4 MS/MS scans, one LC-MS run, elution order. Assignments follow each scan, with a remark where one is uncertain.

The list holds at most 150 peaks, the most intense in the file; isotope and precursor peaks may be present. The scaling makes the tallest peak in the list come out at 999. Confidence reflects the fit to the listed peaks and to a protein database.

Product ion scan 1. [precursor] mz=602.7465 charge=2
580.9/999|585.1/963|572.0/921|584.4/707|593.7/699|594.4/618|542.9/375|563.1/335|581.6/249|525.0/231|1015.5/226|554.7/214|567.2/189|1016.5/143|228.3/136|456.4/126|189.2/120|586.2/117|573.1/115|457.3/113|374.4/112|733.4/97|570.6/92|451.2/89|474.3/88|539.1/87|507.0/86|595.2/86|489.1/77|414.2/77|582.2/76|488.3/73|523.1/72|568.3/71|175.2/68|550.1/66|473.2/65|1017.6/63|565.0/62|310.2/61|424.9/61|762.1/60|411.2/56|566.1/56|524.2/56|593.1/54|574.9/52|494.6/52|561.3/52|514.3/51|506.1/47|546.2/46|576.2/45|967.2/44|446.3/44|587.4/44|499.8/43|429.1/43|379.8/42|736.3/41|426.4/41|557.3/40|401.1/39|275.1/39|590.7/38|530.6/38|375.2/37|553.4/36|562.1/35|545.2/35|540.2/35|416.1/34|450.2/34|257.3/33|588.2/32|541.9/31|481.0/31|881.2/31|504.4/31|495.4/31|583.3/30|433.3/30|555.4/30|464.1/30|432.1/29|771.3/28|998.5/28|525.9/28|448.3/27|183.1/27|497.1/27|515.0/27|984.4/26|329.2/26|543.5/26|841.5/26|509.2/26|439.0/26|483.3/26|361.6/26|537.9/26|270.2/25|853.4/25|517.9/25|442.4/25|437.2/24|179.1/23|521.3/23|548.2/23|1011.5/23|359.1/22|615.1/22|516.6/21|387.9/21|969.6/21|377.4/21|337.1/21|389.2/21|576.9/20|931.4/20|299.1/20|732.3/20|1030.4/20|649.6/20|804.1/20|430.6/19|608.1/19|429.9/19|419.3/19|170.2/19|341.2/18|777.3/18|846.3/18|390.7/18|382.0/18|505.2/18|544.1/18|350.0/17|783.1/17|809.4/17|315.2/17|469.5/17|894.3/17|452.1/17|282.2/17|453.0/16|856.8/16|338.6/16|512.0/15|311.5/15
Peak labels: no ion series assigned
Top candidate: no peptide assigned

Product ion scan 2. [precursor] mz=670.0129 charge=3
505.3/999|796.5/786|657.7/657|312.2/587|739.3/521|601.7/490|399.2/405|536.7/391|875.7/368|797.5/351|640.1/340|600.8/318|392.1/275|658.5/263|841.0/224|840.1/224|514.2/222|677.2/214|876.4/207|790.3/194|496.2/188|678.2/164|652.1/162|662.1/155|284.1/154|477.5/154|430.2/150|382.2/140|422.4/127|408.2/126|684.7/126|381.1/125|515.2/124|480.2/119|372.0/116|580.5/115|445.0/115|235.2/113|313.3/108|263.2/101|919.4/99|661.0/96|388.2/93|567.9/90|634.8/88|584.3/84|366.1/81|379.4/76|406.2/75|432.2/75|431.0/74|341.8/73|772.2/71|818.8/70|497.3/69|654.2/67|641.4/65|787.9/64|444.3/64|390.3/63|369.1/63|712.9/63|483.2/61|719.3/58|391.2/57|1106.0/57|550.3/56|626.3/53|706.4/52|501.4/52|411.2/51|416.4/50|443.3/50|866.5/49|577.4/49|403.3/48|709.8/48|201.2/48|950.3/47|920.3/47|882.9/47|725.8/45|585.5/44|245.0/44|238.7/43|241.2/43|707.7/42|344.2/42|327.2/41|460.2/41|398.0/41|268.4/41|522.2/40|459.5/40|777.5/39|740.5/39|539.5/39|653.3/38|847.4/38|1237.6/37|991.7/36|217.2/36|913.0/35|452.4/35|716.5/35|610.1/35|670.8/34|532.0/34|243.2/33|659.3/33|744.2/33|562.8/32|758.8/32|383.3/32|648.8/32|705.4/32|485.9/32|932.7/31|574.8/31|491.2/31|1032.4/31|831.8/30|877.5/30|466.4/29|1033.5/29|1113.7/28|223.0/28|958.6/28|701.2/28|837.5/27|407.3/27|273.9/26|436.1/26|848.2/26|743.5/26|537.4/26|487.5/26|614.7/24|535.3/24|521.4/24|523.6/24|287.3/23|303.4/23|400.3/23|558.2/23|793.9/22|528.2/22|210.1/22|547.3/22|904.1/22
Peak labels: 501.4 = y4+, 372.0 = y6++, 422.4 = y7++, 958.6 = y8+, 480.2 = y8++, 536.7 = y9++, 600.8 = y10++, 657.7 = y11++, 739.3 = y12++, 796.5 = y13++, 840.1 = y14++, 875.7 = y15++, 584.3 = y15+++, 312.2 = b3-H2O+, 399.2 = b4-H2O+, 514.2 = b5-H2O+, 677.2 = b6-H2O+, 790.3 = b7-H2O+, 919.4 = b8-H2O+, 400.3 = b4-H2O+ M+1, 920.3 = b8-H2O+ M+1
Top candidate: EEASDYLELDTIKNLVR
Conf.: confident, 99%
Chemical formula: C87H142N22O32

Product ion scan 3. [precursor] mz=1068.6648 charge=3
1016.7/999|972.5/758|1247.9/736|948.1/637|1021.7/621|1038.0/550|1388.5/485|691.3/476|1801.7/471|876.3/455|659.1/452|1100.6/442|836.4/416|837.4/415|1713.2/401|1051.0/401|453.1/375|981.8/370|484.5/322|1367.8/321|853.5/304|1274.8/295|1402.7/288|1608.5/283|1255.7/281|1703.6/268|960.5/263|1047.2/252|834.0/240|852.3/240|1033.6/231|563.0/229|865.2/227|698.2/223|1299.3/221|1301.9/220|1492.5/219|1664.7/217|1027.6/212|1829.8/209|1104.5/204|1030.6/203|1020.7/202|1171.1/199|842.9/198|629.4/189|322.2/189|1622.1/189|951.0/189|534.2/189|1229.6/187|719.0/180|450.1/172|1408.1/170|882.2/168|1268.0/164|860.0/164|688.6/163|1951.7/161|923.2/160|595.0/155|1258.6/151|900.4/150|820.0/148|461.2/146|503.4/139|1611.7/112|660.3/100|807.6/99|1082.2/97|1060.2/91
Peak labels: no ion series assigned
Top candidate: unknown

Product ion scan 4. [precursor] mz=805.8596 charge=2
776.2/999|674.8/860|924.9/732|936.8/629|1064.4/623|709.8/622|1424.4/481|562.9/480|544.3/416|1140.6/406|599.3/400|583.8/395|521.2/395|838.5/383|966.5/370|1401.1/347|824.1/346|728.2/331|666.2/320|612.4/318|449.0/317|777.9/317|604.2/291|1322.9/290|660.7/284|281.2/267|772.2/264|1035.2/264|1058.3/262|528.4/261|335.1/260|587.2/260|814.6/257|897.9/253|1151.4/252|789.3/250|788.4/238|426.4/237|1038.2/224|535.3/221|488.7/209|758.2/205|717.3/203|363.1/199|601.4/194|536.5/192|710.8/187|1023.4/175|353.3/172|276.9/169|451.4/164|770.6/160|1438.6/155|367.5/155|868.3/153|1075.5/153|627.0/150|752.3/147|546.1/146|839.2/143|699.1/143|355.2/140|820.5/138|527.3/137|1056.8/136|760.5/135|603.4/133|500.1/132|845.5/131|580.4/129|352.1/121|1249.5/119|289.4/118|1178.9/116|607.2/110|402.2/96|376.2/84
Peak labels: no ion series assigned
Top candidate: not identified

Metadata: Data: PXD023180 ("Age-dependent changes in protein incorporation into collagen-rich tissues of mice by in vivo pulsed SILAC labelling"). organism=Mus musculus. Conditions of this sample: treatment: pulsed SILAC heavy lysine diet. The peptides result from digestion with trypsin. Peptide fragmentation: CID. Fragments were measured at unit resolution, so match them within 0.5 m/z.